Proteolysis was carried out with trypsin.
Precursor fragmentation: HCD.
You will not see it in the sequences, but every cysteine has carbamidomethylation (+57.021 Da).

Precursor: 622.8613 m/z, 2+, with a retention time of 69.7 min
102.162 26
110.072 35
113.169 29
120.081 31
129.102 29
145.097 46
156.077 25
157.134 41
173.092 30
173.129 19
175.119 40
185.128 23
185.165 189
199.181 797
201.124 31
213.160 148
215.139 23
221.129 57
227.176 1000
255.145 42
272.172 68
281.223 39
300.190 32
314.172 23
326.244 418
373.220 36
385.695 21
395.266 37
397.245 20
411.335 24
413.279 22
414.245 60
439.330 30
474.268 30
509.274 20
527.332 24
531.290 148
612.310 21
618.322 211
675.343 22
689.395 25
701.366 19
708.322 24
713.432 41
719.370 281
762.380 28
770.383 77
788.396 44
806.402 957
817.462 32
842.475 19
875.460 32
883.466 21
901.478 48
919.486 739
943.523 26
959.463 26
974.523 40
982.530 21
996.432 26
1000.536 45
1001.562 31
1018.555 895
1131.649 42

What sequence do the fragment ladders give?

Taking the precursor at m/z 622.8613 with its charge of 2+, we get a neutral mass of 1243.708 Da.

The y series goes from the C-terminus, and its starting value is water plus a proton (19.018):
y1 175.119: +156.101 = R
y2 272.172: +97.053 = P
y3 373.220: +101.048 = T
y4 474.268: +101.048 = T
y5 531.290: +57.022 = G
y6 618.322: +87.032 = S
y7 719.370: +101.048 = T
y8 806.402: +87.032 = S
y9 919.486: +113.084 = L/I
y10 1018.555: +99.069 = V
y11 1131.649: +113.094 = L/I
Difference between MH+ and the last y ion: 113.07 = L/I

b series, read from the N-terminus, beginning at a proton (1.007):
b2 227.176: +226.169 = possibly L/I + L/I
b3 326.244: +99.068 = V
b4 439.330: +113.086 = L/I

It matches IIVLSTSGTTPR, which is 1243.714 Da by calculation. The masses do not tell L from I, so that choice is not read from the ladders.

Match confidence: 0.99
Explained peaks: int. LS-CO = 173.129 | y(1)+ = 175.119 | int. IV-CO = 185.165 | a(2)+ = 199.181 | int. LS = 201.124 | int. IV = 213.160 | b(2)+ = 227.176 | y(2)-NH3+ = 255.145 | y(2)+ = 272.172 | int. VLS = 300.190 | b(3)+ = 326.244 | y(3)+ = 373.220 | a(4)+ = 411.335 | int. IVLS = 413.279 | b(4)+ = 439.330 | y(4)+ = 474.268 | y(5)+ = 531.290 | y(6)+ = 618.322 | y(7)+ = 719.370 | y(8)-H2O+ = 788.396 | y(8)+ = 806.402 | y(9)-H2O+ = 901.478 | y(9)+ = 919.486 | y(10)-H2O+ = 1000.536 | y(10)+ = 1018.555 | y(11)+ = 1131.649